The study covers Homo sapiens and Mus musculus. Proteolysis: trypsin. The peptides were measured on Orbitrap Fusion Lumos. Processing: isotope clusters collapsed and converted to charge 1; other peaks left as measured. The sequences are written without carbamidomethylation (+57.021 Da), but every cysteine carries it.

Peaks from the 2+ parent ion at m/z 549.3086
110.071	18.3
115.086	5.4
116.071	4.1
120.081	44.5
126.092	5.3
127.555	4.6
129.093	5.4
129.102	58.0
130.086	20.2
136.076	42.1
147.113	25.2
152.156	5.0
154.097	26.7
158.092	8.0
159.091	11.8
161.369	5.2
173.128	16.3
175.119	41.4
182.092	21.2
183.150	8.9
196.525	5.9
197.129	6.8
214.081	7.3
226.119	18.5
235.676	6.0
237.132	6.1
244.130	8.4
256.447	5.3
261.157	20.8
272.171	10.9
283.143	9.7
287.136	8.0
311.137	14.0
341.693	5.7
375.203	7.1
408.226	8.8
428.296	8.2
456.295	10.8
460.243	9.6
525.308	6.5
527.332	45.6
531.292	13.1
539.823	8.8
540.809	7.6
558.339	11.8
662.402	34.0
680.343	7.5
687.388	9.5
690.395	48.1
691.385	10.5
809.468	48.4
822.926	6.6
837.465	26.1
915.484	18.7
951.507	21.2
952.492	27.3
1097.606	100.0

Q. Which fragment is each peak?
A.
ion	m/z
immonium F	120.081
y1-H2O	129.102
y1-NH3	130.086
immonium Y	136.076
y1	147.113
y2-NH3	244.130
y2	261.157
y3	408.226
b4	456.295
b5	527.332
a6	662.402
b6	690.395
a7	809.468
b7	837.465
b8	951.507

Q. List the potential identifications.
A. RSIVAYFNK
Est. probability: 98%

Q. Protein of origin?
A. Unconventional myosin-VIIa (MYO7A, Q13402, Homo sapiens), residues 2079 to 2087 (other genes whose proteins hold it: 1).

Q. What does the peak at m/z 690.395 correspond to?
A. Identity of m/z 690.395: b6 - the first 6 residues (RSIVAY), charge 1+.

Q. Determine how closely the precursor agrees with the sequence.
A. Error -0.3 ppm vs. calculated m/z 549.3087.

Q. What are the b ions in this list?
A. b4, b5, b6, b7 and b8.